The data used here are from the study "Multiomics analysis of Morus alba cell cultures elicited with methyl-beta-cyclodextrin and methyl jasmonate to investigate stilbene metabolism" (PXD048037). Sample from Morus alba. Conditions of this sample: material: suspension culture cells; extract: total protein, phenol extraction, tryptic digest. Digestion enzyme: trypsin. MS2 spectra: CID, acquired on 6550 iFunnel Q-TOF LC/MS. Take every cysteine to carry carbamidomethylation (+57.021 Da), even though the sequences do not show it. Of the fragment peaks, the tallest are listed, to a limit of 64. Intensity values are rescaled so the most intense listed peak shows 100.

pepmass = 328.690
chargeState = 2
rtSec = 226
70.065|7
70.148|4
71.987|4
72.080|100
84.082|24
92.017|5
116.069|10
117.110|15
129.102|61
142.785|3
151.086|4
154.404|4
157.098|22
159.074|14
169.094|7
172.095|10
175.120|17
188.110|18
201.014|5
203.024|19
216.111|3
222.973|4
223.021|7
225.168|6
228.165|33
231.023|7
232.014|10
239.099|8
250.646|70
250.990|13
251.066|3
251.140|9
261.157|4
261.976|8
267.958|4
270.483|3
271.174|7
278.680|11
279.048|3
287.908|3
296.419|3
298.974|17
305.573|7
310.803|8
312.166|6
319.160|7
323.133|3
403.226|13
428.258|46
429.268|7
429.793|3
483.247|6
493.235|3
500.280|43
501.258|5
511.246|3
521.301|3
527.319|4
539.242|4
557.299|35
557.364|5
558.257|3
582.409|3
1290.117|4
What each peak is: 261.157 y(2) +NK | 403.226 y(4) +AA | 500.280 y(5) +P | 250.646 y(5)(2+) | 557.299 y(6) +G | 157.098 b(2) +VG | 483.247 y(5)-NH3 | 493.235 b(6)-NH3 | 129.102 a(2) | 70.065 imm P | 72.080 imm V | 84.082 imm K-NH3
Best candidate: VGPAANK (probable)
Backbone bonds with an ion: 4 of 6
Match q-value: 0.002
Source protein: Polyadenylate-binding protein RBP45 (L484_017833, W9QQ20)
Position in protein: 240-246
Order not shown by the fragments: N6-K7